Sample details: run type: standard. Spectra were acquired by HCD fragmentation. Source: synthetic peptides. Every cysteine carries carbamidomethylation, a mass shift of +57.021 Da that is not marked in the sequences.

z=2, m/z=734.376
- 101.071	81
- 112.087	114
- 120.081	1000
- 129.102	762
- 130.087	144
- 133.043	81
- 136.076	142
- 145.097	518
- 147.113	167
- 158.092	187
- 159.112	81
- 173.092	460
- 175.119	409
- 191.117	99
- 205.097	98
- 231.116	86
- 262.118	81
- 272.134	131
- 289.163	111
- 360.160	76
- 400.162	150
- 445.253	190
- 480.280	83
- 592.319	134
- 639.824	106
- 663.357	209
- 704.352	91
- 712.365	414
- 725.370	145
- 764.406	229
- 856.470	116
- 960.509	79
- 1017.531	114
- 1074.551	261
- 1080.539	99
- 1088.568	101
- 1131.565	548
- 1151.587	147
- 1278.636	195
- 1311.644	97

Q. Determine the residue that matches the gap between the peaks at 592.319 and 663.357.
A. Peak-to-peak difference 71.038; matches alanine (A), residue mass 71.037.

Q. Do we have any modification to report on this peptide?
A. None to report.

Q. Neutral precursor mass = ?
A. Applying (m/z − 1.00728) × 2 yields 1466.737 Da.

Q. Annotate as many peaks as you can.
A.
175.119  y1
289.163  y3
445.253  y5
592.319  y6
663.357  y7
764.406  y8
173.092  b2
704.352  b8
158.092  y1-NH3
272.134  y3-NH3
960.509  y10-NH3
1017.531  y11-NH3
1074.551  y12-NH3
1131.565  y13-NH3
1278.636  y14-NH3
639.824  y14-NH3++
145.097  a2
725.370  precursor-H2O++
205.097  int(FG)
262.118  int(FGG)
112.087  immonium R-NH3
120.081  immonium F

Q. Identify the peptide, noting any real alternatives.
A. TAFGGGGRTAFGVGGR [very strong]